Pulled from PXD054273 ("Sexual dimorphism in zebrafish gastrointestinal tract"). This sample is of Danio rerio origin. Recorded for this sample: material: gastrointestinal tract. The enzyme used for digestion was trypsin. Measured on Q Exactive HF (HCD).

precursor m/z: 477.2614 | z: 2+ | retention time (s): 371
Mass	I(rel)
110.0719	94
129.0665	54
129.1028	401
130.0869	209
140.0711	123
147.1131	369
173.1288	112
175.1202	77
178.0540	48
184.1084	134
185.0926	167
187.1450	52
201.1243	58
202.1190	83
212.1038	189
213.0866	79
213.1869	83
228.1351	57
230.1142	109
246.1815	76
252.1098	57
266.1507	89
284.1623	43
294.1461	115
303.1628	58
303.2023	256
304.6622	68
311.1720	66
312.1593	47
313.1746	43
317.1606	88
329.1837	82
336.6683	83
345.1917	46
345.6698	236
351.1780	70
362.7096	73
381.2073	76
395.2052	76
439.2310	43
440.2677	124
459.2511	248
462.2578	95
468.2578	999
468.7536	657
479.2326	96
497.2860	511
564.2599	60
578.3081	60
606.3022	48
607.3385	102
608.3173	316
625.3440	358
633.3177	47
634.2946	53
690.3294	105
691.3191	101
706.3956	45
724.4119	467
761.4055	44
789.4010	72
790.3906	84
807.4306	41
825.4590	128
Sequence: QTVQGHGVK [0.99]
PTMs: none
Molecular formula: C40H68N14O13
Theoretical neutral mass: 952.5090 Da
Precursor error: -0.8 ppm
Intensity explained: 76%
Organism: Danio rerio
Observed mass: 952.508 Da
Residues the ladder does not order: G5-H6
Explained peaks: 147.1131 (y1), 246.1815 (y2), 303.2023 (y3), 497.2860 (y5), 625.3440 (y6), 313.1746 (y6^2), 724.4119 (y7), 362.7096 (y7^2), 825.4590 (y8), 230.1142 (b2), 329.1837 (b3), 129.1028 (y1-H2O), 130.0869 (y1-NH3), 608.3173 (y6-NH3), 304.6622 (y6-NH3^2), 212.1038 (b2-H2O), 213.0866 (b2-NH3), 311.1720 (b3-H2O), 312.1593 (b3-NH3), 439.2310 (b4-H2O), 633.3177 (b6-H2O), 634.2946 (b6-NH3), 317.1606 (b6-H2O^2), 690.3294 (b7-H2O), 691.3191 (b7-NH3), 345.6698 (b7-H2O^2), 789.4010 (b8-H2O), 790.3906 (b8-NH3), 395.2052 (b8-H2O^2), 202.1190 (a2), 468.2578 (p-H2O^2), 468.7536 (p-NH3^2), 173.1288 (internal TV-CO), 201.1243 (internal TV), 228.1351 (internal VQ), 252.1098 (internal GHG), 351.1780 (internal GHGV), 110.0719 (immonium H)